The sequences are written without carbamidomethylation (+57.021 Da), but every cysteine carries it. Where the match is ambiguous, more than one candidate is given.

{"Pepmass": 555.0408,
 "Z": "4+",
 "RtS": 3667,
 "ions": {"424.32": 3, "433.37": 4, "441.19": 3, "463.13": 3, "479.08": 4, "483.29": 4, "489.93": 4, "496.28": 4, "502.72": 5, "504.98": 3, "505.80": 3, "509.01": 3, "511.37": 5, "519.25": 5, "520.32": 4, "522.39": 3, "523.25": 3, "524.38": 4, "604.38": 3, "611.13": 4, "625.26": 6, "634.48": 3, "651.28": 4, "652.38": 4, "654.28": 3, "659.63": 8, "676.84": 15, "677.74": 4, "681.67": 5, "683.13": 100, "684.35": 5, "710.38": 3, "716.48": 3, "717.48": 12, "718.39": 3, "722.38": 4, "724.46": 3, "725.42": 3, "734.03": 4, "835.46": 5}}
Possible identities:
* AVSEK(+8)EVDSGNDIYGNPIK(+8)R(+10), very strong, 99%
Chemical formula: C75[13C]18H151N19[15N]8O34
Calculated monoisotopic mass: 2216.1283 Da
Mass error: +2.6 ppm
Intensity explained: 44%
Bonds covered: 2 of 19
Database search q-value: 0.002
Species: Homo sapiens
Precursor neutral mass: 2216.134 Da
Order taken from the database: A1-V2, S3-K5, E6-R20
Identified fragments:
b(5) 523.25
b(13) 2+ or y(12) 2+ 676.84
y(18) 3+ 683.13

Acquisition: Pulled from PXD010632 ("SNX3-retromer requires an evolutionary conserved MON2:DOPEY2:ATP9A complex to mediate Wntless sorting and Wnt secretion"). The sample originates from Homo sapiens. Conditions of this sample: strain: RPE-1; material: cell lysate; extract: GFP nanotrap immunoprecipitation; silac channels: GFP (light), GFP-SNX3 (medium), GFP-SNX12 (heavy). Protease for the digest: trypsin. MS2 spectra: CID, acquired on LTQ Orbitrap Velos. Fragments were measured at unit resolution, so match them within 0.5 m/z.